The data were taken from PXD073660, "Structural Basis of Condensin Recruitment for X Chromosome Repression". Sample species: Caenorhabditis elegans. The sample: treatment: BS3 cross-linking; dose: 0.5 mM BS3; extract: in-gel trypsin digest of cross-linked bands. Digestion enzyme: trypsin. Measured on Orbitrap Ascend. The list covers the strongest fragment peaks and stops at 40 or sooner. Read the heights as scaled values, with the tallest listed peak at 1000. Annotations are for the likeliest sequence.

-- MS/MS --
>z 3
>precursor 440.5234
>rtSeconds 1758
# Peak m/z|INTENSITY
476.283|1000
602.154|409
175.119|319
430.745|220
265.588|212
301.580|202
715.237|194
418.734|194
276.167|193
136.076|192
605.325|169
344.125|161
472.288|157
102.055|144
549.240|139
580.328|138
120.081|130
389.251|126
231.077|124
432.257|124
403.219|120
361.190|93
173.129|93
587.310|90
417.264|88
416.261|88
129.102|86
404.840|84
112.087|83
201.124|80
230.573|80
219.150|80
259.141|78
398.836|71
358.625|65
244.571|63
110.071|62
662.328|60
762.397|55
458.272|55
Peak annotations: y1 +R = 175.119; y2 +T = 276.167; y3 +L = 389.251; y4 +S = 476.283; y5 +E = 605.325; b4 = 602.154; b4^2 = 301.580; b5 +L = 715.237; y2-NH3 = 259.141; y4-H2O = 458.272; y5-H2O = 587.310; int. SL-CO = 173.129; int. SL = 201.124; Imm-E = 102.055; Imm-R-NH3 = 112.087; Imm-Y = 136.076
Proposed peptides: {"YRNDLESLTR + an iron(III) ion in place of three protons (+52.911 Da) (site open)": "90%"}
Protein match: Mitotic chromosome and X-chromosome-associated protein mix-1 (mix-1, Q09591); Position in protein: 375-384